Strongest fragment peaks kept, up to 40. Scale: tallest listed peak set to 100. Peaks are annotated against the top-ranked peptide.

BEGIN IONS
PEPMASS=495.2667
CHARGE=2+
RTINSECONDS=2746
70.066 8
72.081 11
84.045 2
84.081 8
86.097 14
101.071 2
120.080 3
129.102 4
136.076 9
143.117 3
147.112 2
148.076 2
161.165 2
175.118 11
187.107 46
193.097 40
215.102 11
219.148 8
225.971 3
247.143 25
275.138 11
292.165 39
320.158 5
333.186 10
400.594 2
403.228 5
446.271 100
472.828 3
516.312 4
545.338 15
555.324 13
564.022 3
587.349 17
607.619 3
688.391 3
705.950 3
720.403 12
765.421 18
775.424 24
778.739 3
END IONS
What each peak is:
mz,ion
175.118,y1
403.228,y3
516.312,y4
587.349,y5
688.391,y6
775.424,y7
215.102,b2
187.107,a2
72.081,immonium V
86.097,immonium L/I
Proposed peptides: {"DVSTAILDR": 0.99}
PTMs: none | Chemical formula: C41H72N12O16 | Mass error: -0.1 ppm | Explained intensity: 29% | Backbone bonds with an ion: 6 of 8 | Measured neutral mass: 988.519 Da

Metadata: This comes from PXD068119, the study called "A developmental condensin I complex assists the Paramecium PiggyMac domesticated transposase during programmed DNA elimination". Sample: Paramecium tetraurelia. Proteolytic enzyme: trypsin. Mass spectrometer: timsTOF Pro 2.